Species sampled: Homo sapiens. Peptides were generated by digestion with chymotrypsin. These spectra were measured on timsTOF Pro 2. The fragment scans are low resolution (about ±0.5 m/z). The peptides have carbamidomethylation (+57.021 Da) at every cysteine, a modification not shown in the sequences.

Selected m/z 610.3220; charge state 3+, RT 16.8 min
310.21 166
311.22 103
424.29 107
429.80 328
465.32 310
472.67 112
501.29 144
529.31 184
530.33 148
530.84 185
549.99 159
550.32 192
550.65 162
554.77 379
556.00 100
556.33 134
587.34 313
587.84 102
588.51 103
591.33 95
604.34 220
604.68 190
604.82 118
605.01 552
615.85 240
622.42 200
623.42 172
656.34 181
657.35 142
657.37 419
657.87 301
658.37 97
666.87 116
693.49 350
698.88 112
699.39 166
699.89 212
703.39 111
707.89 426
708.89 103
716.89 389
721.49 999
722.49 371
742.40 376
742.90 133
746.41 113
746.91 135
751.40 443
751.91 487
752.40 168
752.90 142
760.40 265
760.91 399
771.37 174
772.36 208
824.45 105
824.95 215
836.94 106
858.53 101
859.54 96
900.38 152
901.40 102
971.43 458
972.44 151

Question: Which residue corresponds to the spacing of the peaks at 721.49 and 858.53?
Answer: Spacing 137.04 -> histidine (H), residue mass 137.06.

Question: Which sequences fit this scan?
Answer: RPGLVVVHAEDGTTSKY
Probability correct: 0.99
Not ruled out: n/a

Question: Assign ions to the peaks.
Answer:
310.21,y2
656.34,y6
771.37,y7
900.38,y8
971.43,y9
554.77,y10++
836.94,y16++
424.29,b4
622.42,b6
721.49,b7
858.53,b8
429.80,b8++
465.32,b9++
587.34,b11++
615.85,b12++
716.89,b14++
824.45,b16++
703.39,y13++ or b7-H2O
722.49,b7 iso1
901.40,y8 iso1
972.44,y9 iso1

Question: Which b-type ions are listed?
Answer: b4, b6, b7, b8, b9, b11, b12, b14 and b16.

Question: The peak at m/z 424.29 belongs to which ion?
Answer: It is b4 at m/z 424.29: the first 4 residues (RPGL), charge 1+.

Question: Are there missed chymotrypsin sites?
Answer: The missed-cleavage count is 1, with no cut after L4.

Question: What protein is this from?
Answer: ATP synthase F(1) complex subunit delta, mitochondrial (ATP5F1D, P30049), residues 81 to 97.